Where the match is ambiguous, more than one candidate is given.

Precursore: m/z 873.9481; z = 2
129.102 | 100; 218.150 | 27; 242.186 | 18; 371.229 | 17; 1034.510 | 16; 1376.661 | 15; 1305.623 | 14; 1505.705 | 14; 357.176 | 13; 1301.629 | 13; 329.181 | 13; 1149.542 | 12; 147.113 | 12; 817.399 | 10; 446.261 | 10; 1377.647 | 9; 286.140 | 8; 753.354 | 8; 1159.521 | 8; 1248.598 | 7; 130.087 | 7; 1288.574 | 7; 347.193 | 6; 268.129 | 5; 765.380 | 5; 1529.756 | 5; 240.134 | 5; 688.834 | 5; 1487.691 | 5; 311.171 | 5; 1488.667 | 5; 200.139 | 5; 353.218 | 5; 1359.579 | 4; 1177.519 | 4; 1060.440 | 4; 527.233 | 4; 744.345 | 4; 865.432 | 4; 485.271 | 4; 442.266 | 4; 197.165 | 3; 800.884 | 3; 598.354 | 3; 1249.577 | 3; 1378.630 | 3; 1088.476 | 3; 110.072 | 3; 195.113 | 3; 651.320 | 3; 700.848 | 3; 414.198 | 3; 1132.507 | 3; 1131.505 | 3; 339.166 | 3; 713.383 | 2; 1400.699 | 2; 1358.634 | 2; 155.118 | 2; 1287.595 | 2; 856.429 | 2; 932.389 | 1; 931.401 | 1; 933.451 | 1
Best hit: LKEAGVDTSREDVEAK
Chance of being right: 0.99
Other possibilities: -
Modified residues: none; Monoisotopic mass: 1745.8796 Da; Precursor mass error: +1.2 ppm; Explained intensity: 79%; Source protein: Elongation factor 3 (NCU07922, Q7S9Z6); Position in protein: 523-538; Neutral mass: 1745.882 Da; Residues whose order the peaks leave open: S9-D12
Interpreted peaks: 129.102 y(1)-H2O, 218.150 y(2), 242.186 b(2), 371.229 b(3), 1034.510 y(9), 1376.661 y(13), 1305.623 y(12), 1505.705 y(14), 357.176 int EAGV, 1301.629 b(12), 329.181 y(3)-H2O, 1149.542 y(10), 147.113 y(1), 817.399 y(15)++, 446.261 y(4), 753.354 y(14)++, 1248.598 y(11), 130.087 y(1)-NH3, 347.193 y(3), 765.380 b(14)++, 1529.756 b(14), 688.834 y(13)++, 1487.691 y(14)-H2O, 1488.667 y(14)-NH3, 200.139 y(2)-H2O, 353.218 b(3)-H2O, 744.345 y(14)-H2O++, 865.432 precursor-NH3++, 442.266 b(4), 800.884 b(15)++, 598.354 b(6), 651.320 b(12)++, 700.848 b(13)++, 1132.507 y(10)-NH3, 713.383 b(7), 1400.699 b(13), 933.451 y(8)

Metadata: The biological source of the sample is Neurospora crassa. Sample details: strain: FGSC 2489; genotype: wild type; medium: Vogel's salts, pre-grown on 2% sucrose; treatment: glucomannodextrins; dose: 2 mM; time: 2 minute. Cleaved with trypsin. Mass spectrometer: Q Exactive.